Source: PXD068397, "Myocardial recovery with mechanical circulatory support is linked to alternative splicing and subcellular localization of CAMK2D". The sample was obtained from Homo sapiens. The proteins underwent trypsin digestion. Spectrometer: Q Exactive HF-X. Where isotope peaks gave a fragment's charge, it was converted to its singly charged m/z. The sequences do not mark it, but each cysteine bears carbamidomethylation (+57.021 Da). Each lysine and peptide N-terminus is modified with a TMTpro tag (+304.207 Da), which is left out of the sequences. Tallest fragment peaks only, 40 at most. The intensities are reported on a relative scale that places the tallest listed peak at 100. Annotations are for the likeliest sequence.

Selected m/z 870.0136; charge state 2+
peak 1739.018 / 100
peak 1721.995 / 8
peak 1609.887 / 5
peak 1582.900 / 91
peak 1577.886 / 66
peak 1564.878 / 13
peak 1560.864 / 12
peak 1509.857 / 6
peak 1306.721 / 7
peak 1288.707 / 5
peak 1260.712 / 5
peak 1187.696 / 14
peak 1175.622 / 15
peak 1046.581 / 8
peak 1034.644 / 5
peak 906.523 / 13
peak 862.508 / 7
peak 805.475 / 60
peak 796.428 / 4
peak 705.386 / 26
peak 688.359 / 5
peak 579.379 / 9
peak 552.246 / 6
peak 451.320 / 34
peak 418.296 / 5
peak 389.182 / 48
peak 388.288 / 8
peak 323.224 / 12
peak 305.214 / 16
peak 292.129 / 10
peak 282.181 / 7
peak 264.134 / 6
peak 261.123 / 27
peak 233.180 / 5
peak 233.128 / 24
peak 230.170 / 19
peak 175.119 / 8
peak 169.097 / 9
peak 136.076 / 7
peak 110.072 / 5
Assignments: 305.214 -> cleaved tag, 451.320 -> y(1)+, 688.359 -> b(3)-NH3+, 705.386 -> b(3)+, 1034.644 -> y(6)+, 1046.581 -> b(6)+, 1175.622 -> b(7)+, 1260.712 -> y(8)-H2O+, 1288.707 -> b(8)+, 1739.018 -> p+
Best candidate: REDLVEEIK (0.99)
PTMs: only the fixed ones
Formula: C64[13C]14H133N15[15N]4O24
Monoisotopic mass: 1738.0122 Da
Precursor error: +0.3 ppm
Bond coverage: 4 of 8
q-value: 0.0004
Protein: Histidine--tRNA ligase, cytoplasmic (HARS1, P12081)
Residues: 491-499
Neutral mass: 1738.013 Da
Order taken from the database: R1-D3, L4-E6